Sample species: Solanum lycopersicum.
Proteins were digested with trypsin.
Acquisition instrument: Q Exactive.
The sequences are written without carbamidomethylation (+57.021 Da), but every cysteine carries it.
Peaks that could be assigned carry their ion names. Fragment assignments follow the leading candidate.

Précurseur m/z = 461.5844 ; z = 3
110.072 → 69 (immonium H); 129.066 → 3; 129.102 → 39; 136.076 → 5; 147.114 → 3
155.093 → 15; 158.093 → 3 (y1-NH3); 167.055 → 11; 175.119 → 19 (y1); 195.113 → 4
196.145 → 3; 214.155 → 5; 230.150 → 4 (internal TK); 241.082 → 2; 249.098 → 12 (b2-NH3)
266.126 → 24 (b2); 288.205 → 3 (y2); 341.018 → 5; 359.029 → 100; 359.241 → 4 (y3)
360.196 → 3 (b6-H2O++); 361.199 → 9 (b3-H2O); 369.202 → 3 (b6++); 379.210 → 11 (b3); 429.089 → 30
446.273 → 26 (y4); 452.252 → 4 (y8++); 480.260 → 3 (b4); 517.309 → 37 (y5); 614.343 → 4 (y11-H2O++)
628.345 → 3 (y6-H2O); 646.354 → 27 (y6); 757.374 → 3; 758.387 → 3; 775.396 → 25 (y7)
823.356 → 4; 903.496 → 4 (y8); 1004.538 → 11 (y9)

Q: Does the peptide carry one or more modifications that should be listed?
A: No, there is none to report.

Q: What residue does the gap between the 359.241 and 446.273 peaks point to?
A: That is a gap of 87.032, so it matches serine (S) (residue mass 87.032).

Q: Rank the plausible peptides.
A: HQITKEEASAIR
Certainty: secure